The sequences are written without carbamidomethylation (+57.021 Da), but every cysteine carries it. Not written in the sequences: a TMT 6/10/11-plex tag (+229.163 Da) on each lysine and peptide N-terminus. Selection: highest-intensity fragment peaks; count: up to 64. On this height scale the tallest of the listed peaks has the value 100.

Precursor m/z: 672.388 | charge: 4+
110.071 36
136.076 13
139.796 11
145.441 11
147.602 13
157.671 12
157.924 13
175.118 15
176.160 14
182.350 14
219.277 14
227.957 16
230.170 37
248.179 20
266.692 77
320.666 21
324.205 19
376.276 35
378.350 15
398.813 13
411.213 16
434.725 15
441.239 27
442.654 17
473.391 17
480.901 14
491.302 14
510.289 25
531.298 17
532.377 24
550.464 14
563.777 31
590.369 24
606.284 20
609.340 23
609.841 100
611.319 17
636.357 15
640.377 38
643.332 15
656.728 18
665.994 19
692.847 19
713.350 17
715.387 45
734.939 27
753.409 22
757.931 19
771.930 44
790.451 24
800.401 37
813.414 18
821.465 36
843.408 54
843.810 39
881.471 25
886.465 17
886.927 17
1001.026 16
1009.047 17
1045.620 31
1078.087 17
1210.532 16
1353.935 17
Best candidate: AASGTKEDPNLVPSITDKR
Certainty: 90%
Mods: only the fixed ones
Formula: C108[13C]12H203N28[15N]3O37
Theoretical neutral mass: 2685.5270 Da
Matched intensity: 31%
Bonds covered: 7 of 18
Taxon: Felis catus
Neutral mass: 2685.523 Da
Order taken from the database: A1-D8, P9-N10, P13-T16
Peak assignments:
y1	175.118
y2	532.377
y2 2+	266.692
y3 2+	324.205
y7	1045.620
y11 2+	734.939
b8 2+	609.841
b10 2+	715.387
b11 2+	771.930
b12 2+	821.465
b17 2+	1078.087
tag ion	230.170

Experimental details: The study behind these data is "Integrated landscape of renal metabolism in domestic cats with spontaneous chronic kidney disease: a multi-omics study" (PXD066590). The analysed material came from Felis catus. Recorded for this sample: material: kidney medulla. Enzymatic digestion was performed using trypsin. The experiment used Orbitrap Fusion Lumos as its mass spectrometer.